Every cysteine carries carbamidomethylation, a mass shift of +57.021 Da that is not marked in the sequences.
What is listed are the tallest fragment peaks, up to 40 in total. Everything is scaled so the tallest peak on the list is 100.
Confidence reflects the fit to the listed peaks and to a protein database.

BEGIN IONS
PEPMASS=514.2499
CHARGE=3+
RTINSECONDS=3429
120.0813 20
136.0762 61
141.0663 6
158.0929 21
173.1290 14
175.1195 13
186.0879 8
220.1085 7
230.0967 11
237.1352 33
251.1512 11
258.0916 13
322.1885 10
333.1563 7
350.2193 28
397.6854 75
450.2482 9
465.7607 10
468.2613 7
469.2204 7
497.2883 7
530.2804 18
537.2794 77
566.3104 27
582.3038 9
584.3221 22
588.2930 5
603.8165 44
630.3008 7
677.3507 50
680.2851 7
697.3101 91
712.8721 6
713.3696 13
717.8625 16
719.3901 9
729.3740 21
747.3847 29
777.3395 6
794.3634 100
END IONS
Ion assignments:
y1 175.1195
y2 322.1885
y3 450.2482
y4 537.2794
y5 697.3101
y6 794.3634
y6++ 397.6854
b2 237.1352
b3 350.2193
b4 497.2883
b5 584.3221
b6 747.3847
y1-NH3 158.0929
y5-NH3 680.2851
y6-NH3 777.3395
b5-H2O 566.3104
b6-H2O 729.3740
a6 719.3901
int(PC-CO) 230.0967
int(HL) 251.1512
int(PC) 258.0916
immonium F 120.0813
immonium Y 136.0762
Possible sequences:
* VHLFSYPCSQFR (0.99)
Formula: C71H101N19O18S
Error: -0.9 ppm
Explained intensity: 75%
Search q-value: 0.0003
Protein: Echinoderm microtubule-associated protein-like 1 (Eml1, Q05BC3)
Organism: Mus musculus
Order not fixed by the main ion series: V1-H2

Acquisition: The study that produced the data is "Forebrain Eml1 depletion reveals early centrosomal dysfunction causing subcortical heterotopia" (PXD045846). This one is from Mus musculus. Experimental condition: strain: Neuro2A; material: cells; genotype: BioID-EML1 T243A mutant; treatment: biotin; dose: 0.05 mM; extract: streptavidin pull-down of biotinylated proteins. Enzyme: trypsin. Fragmentation was carried out by HCD, with Q Exactive as the instrument.